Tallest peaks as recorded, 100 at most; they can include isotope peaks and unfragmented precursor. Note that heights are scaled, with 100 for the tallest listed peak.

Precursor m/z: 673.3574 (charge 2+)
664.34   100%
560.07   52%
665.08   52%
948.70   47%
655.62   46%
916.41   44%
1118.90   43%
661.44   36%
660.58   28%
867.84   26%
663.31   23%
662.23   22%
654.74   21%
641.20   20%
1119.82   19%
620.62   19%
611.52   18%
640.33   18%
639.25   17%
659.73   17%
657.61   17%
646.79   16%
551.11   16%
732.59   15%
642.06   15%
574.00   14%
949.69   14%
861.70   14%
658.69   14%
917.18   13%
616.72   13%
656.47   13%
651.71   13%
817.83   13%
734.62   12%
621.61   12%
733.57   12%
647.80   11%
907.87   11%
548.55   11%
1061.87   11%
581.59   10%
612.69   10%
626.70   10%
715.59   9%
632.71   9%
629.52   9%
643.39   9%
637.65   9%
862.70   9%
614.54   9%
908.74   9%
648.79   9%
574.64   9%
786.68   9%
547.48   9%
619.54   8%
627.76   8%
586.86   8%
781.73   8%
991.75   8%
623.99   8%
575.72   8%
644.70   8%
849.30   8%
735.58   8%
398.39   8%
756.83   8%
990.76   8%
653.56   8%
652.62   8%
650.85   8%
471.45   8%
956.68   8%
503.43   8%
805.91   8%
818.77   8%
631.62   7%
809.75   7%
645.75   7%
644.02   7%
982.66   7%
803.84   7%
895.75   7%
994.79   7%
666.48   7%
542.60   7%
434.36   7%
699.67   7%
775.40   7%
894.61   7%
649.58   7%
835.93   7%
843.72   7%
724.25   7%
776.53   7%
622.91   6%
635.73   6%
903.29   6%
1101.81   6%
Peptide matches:
#1 NIGLSEASANTIR: near certain, 99%
Modifications: none; Monoisotopic mass: 1344.6997 Da; Error: +0.4 ppm; From protein: NADP-dependent oxidoreductase domain-containing protein (SELMODRAFT_270369, D8QWD5); Residues: 154-166; Species: Selaginella moellendorffii; Order not shown by the fragments: N10-R13
Annotation:
| m/z | ion |
|---|---|
| 398.39 | b4 |
| 503.43 | y4 |
| 560.07 | y11++ |
| 574.64 | y5 |
| 614.54 | b6 |
| 616.72 | y12++ |
| 661.44 | y6 |
| 664.34 | parent-H2O++ |
| 732.59 | y7 |
| 861.70 | y8 |
| 862.70 | y8 M+1 |
| 948.70 | y9 |
| 949.69 | y9 M+1 |
| 1061.87 | y10 |
| 1101.81 | y11-NH3 |
| 1118.90 | y11 |
| 1119.82 | y11 M+1 |

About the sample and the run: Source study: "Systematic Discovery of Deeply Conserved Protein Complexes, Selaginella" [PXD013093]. The biological material was derived from Selaginella moellendorffii. Recorded for this sample: run type: fraction series; material: green tissue; extract: native protein extract, size exclusion chromatography; fraction: SEC fraction 20. Proteins were digested with trypsin. Instrument | Orbitrap Fusion Lumos. Expect fragment mass errors of up to 0.5 m/z.